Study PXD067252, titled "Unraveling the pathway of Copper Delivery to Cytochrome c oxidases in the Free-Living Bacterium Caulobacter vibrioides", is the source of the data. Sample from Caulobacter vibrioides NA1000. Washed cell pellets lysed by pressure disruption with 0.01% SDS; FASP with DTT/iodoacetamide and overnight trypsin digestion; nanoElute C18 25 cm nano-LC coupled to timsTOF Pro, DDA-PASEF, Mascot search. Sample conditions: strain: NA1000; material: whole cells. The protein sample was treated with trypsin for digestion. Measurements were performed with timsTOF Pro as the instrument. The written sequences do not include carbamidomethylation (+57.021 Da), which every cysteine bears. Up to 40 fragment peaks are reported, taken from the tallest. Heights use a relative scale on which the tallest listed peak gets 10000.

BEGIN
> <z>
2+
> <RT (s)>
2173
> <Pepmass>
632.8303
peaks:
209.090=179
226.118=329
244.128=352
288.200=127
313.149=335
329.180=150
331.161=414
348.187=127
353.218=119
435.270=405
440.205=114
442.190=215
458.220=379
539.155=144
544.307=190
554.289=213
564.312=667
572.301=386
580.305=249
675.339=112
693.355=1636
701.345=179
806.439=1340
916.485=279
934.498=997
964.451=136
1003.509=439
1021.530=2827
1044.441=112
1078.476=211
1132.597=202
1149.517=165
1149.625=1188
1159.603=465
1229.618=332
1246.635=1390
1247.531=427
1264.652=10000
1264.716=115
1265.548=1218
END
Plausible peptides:
1. DKSQIEEFIR, 99%
Formula: C55H89N15O19
Precursor mass error: +0.1 ppm
Explained intensity: 79%
Organism: Caulobacter vibrioides
Cleavage: one end was not made by the enzyme
Residues whose order the peaks leave open: I9-R10
Fragment matches: parent = 1264.652 | y8 = 1021.530 | y5 = 693.355 | y6 = 806.439 | y9 = 1149.625 | y7 = 934.498 | y4 = 564.312 | b3 = 331.161 | y3 = 435.270 | b5 = 572.301 | int SQIE = 458.220 | b2 = 244.128 | b3-H2O = 313.149 | b2-H2O = 226.118 | y7-H2O = 916.485 | b4-NH3 = 442.190 | b5-H2O = 554.289 | y9-NH3 = 1132.597 | a5 = 544.307 | b6 = 701.345 | int SQI = 329.180 | y2 = 288.200 | y5-H2O = 675.339